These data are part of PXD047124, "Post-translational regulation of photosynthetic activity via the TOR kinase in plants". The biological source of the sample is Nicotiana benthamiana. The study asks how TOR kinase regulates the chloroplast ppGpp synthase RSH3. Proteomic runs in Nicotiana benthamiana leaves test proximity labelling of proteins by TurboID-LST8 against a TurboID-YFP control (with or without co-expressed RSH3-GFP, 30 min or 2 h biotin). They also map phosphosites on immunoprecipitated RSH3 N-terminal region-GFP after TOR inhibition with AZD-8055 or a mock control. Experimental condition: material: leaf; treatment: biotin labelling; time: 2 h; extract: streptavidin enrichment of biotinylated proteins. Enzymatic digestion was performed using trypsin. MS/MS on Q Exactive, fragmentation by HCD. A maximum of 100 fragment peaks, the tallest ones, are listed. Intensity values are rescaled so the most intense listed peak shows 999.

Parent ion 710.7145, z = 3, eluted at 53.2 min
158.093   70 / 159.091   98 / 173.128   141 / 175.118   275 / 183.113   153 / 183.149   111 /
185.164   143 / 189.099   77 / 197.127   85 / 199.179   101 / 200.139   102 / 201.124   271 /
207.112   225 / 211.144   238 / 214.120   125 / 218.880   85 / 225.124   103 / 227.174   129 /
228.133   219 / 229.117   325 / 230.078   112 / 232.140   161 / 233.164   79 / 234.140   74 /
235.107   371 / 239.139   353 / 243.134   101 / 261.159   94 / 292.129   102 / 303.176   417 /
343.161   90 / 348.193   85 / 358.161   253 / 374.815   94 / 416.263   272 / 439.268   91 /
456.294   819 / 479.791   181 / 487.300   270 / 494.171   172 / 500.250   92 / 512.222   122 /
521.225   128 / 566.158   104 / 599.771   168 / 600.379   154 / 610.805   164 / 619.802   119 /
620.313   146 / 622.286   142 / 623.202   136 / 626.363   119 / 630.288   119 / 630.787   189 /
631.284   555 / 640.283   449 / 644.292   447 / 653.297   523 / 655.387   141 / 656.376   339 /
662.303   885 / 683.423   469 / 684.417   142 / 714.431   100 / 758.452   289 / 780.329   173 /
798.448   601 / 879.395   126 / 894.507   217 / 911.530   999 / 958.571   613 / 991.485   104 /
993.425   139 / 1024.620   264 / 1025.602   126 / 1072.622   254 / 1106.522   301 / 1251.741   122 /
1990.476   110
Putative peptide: IDEMYQVNLILDNLPAIR
ID confidence: 0.99
Could also be: none close
PTMs: none | Chemical formula: C95H156N24O29S | Error: +1.2 ppm | Share of listed intensity explained: 32% | Backbone bonds with an ion: 11 of 17 | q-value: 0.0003 | Precursor neutral mass: 2129.122 Da
Labelled peaks: 911.530 y8+ | 456.294 y4+ | 798.448 y7+ | 683.423 y6+ | 229.117 b2+ | 1106.522 b9+ | 175.118 y1+ | 201.124 a2+ | 1024.620 y9+ | 358.161 b3+ | 894.507 y8-NH3+ | 780.329 b6+ | 993.425 b8+ | 879.395 b7+ | 1251.741 y11+ | 626.363 y11++ | 439.268 y4-NH3+ | 343.161 int. LDN | 158.093 y1-NH3+